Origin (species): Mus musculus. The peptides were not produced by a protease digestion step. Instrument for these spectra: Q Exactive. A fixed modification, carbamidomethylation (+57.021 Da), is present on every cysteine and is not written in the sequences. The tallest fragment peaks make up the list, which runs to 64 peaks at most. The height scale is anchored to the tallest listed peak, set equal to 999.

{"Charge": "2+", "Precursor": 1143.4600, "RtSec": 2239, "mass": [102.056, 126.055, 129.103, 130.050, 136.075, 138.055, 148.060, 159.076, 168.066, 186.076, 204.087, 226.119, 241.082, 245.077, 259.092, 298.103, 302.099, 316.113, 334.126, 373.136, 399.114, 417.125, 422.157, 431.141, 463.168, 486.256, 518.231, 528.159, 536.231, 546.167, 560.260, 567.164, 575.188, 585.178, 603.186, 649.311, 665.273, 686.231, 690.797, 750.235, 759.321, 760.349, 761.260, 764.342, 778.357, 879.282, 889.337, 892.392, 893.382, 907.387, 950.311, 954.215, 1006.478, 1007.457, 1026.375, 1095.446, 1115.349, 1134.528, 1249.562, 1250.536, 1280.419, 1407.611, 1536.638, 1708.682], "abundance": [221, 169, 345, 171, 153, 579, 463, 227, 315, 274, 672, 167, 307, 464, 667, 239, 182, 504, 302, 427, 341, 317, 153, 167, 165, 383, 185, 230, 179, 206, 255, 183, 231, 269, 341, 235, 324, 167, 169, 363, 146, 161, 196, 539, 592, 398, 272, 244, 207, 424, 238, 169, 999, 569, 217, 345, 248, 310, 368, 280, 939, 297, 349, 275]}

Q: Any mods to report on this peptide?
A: No, none to report.

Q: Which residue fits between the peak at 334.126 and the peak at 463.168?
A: The gap comes to 129.042. The residue that fits is glutamate (E), residue mass 129.043.

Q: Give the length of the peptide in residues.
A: The peptide is 21 residues long.

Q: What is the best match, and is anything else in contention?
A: LEKDYEEVGADSAEGDDEGEE
Match probability: 99%

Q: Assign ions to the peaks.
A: y1 at 148.06, y3 at 334.13, y4 at 463.17, y7 at 750.24, y8 at 879.28, y9 at 950.31, y13 at 1280.42, b4 at 486.26, b5 at 649.31, b6 at 778.36, b7 at 907.39, b8 at 1006.48, b10 at 1134.53, b11 at 1249.56, b13 at 1407.61, y1-H2O at 130.05, y2-H2O at 259.09, y3-H2O at 316.11, b6-H2O at 760.35, int. EGD at 302.10, int. AEGD at 373.14, int. EGDD at 417.13, int. YEE at 422.16, int. DEGE at 431.14, int. EKDY at 536.23, imm. E at 102.06, imm. Y at 136.08

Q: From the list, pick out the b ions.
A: b4, b5, b6, b7, b8, b10, b11 and b13.

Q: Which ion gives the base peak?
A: m/z 1006.478 is b8: the first 8 residues (LEKDYEEV), charge 1+.

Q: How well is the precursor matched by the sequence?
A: The theoretical value, m/z 1143.4562, yields a relative error of +3.3 ppm.